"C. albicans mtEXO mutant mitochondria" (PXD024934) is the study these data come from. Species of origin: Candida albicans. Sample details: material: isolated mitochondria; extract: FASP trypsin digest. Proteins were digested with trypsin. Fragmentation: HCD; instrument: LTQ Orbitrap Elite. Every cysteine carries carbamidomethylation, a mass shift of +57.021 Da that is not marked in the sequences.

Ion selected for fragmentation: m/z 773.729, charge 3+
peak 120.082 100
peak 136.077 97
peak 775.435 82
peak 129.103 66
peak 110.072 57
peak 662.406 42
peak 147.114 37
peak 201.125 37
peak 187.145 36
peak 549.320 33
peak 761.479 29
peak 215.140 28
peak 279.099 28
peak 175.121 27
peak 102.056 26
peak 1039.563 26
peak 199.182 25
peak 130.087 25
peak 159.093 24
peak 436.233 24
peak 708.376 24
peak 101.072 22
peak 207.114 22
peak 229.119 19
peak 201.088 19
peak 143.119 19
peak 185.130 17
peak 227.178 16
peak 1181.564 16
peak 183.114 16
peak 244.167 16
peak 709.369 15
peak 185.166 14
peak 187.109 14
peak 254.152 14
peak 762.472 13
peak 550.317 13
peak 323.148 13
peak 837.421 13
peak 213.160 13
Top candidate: GAHGIIIVYDVTDQESFNNVK
Confidence in the match: 0.99
Modified residues: none | Molecular formula: C103H159N27O34 | Share of listed intensity explained: 68% | Cleavages seen: 10 of 20 | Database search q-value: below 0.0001 | From protein: Rab family GTPase (YPT1, Q5AI00) | Order taken from the database: G1-G4, Y9-D10, T12-Q14, S16-V20
Peak assignments: 101.072 [a(2)] | 102.056 [Imm-E] | 110.072 [Imm-H] | 120.082 [Imm-F] | 129.103 [y(1)-H2O] | 130.087 [y(1)-NH3] | 136.077 [Imm-Y] | 147.114 [y(1)] | 183.114 [int. VT-H2O] | 185.166 [int. IV-CO] | 199.182 [int. II-CO] | 201.125 [int. VT] | 213.160 [int. IV] | 227.178 [int. II] | 279.099 [int. YD] | 323.148 [b(4)] | 436.233 [b(5)] | 549.320 [b(6)] | 662.406 [b(7)] | 708.376 [y(6)] | 761.479 [b(8)] | 837.421 [y(7)] | 1039.563 [b(10)] | 1181.564 [y(10)]